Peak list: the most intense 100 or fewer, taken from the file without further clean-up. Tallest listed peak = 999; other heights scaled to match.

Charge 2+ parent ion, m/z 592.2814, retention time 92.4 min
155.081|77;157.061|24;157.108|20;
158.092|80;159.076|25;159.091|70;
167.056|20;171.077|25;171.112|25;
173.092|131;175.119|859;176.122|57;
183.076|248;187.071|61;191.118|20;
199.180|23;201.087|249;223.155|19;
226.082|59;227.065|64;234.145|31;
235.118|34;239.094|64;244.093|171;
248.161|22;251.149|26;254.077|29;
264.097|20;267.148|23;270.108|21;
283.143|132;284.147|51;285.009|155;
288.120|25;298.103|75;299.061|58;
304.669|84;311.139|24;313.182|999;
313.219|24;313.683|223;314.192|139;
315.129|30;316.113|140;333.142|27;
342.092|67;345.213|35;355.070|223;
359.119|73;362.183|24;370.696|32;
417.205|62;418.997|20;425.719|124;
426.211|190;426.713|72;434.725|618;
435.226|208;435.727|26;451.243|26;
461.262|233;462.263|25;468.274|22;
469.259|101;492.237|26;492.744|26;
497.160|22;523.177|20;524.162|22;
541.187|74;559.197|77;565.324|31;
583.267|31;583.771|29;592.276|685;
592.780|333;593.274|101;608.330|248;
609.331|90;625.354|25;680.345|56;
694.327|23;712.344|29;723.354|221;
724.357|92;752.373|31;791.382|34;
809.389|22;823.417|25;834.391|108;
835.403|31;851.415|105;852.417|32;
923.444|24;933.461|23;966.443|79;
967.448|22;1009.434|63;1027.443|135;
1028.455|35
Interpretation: (fo)-TADQDFFRR
ID confidence: 0.90
Precursor mass error: +5.5 ppm | Share of listed intensity explained: 75% | Backbone bonds with an ion: 5 of 8 | Protein match: Microtubule-associated protein 1A (Map1a, Q9QYR6) | Location: 2679-2687 | Taxon: Mus musculus | Neutral mass: 1182.548 Da | Order not shown by the fragments: T1-A2, F6-R8
Peak labels:
y4^2 313.182
y1 175.119
parent^2 592.276
y6^2 434.725
parent^2 M+1 592.780
b2 201.087
y4-NH3 608.330
b2-H2O 183.076
y3-NH3 461.262
y4^2 M+1 313.683
y5-NH3 723.354
y6^2 M+1 435.226
y6-NH3^2 426.211
int(DQ) 244.093
b3 316.113
y2-NH3 314.192
a2 173.092
y6-H2O^2 425.719
y6-NH3 851.415
y5-NH3 M+1 724.357
y4-NH3 M+1 609.331
y4-NH3^2 304.669
y1-NH3 158.092
y7-NH3 966.443
b5 559.197
b3-H2O 298.103
b5-H2O 541.187
int(DQD) 359.119
y6-NH3^2 M+1 426.713
b8 1009.434
int(AD) 187.071
y1 M+1 176.122
y6-NH3 M+1 852.417
y5^2 370.696
parent-H2O^2 583.267
int(ADQ) 315.129
parent-H2O^2 M+1 583.771
int(FFR) 451.243
y7^2 492.237
y6^2 M+2 435.727
y3-NH3 M+1 462.263
a3 288.120
int(AD-CO) 159.076
y4 625.354
y5-NH3^2 362.183
y7-NH3 M+1 967.448
y1-H2O 157.108

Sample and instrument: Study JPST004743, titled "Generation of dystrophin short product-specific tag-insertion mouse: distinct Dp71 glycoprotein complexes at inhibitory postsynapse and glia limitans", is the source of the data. Organism(s): Mus musculus. The study built a mouse with a hemagglutinin (HA) tag inserted specifically into the short dystrophin product Dp71, to follow native Dp71 expression in the brain. Anti-HA pull-downs were used to find Dp71 binding partners in synaptic and glial complexes. The one run deposited comes from the tag-insertion (transgenic) mouse. Protein digestion was performed with trypsin. The measurements used Q Exactive as the mass spectrometer and HCD for fragmentation.